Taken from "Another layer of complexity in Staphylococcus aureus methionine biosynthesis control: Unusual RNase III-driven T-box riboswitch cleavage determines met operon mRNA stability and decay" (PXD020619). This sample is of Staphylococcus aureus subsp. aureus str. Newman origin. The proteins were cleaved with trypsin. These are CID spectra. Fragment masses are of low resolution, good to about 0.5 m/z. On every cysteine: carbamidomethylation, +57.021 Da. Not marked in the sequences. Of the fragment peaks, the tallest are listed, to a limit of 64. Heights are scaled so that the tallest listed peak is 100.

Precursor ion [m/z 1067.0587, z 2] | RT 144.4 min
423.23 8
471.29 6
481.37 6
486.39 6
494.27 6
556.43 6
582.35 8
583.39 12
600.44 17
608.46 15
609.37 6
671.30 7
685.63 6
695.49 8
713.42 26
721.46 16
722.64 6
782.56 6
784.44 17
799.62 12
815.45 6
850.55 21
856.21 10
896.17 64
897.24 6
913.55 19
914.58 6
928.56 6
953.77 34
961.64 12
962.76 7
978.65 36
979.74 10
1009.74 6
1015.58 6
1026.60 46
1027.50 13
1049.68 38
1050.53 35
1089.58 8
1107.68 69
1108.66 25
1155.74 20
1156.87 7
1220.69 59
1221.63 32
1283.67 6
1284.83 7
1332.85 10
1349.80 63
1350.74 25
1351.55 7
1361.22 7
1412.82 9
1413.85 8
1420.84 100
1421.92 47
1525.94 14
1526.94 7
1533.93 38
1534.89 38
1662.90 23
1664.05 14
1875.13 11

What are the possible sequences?
NIDKEIAEIEQEINAYLK
Chance of being right: 99%
Alternative assignments: n/a

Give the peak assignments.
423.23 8 y(3)
471.29 6 b(4)
481.37 6 unknown
486.39 6 unknown
494.27 6 y(4)
556.43 6 unknown
582.35 8 b(5)-H2O
583.39 12 b(5)-NH3
600.44 17 b(5)
608.46 15 y(5)
609.37 6 y(5) iso1
671.30 7 unknown
685.63 6 unknown
695.49 8 b(6)-H2O
713.42 26 b(6)
721.46 16 y(6)
722.64 6 y(6) iso1
782.56 6 unknown
784.44 17 b(7)
799.62 12 unknown
815.45 6 unknown
850.55 21 y(7)
856.21 10 b(15)^2
896.17 64 y(15)^2
897.24 6 unknown
913.55 19 b(8)
914.58 6 b(8) iso1
928.56 6 unknown
953.77 34 y(16)^2
961.64 12 y(8)-NH3
962.76 7 y(8)-NH3 iso1
978.65 36 y(8)
979.74 10 y(8) iso1
1009.74 6 b(9)-NH3
1015.58 6 unknown
1026.60 46 b(9)
1027.50 13 b(9) iso1
1049.68 38 unknown
1050.53 35 unknown
1089.58 8 y(9)-H2O
1107.68 69 y(9)
1108.66 25 y(9) iso1
1155.74 20 b(10)
1156.87 7 b(10) iso1
1220.69 59 y(10)
1221.63 32 y(10) iso1
1283.67 6 b(11)
1284.83 7 unknown
1332.85 10 y(11)-NH3
1349.80 63 y(11)
1350.74 25 y(11) iso1
1351.55 7 unknown
1361.22 7 unknown
1412.82 9 b(12)
1413.85 8 b(12) iso1
1420.84 100 y(12)
1421.92 47 y(12) iso1
1525.94 14 b(13)
1526.94 7 b(13) iso1
1533.93 38 y(13)
1534.89 38 y(13) iso1
1662.90 23 y(14)
1664.05 14 y(14) iso1
1875.13 11 unknown

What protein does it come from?
site-specific DNA-methyltransferase (adenine-specific) (hsdM, A0A0H3K971), residues 554 to 571.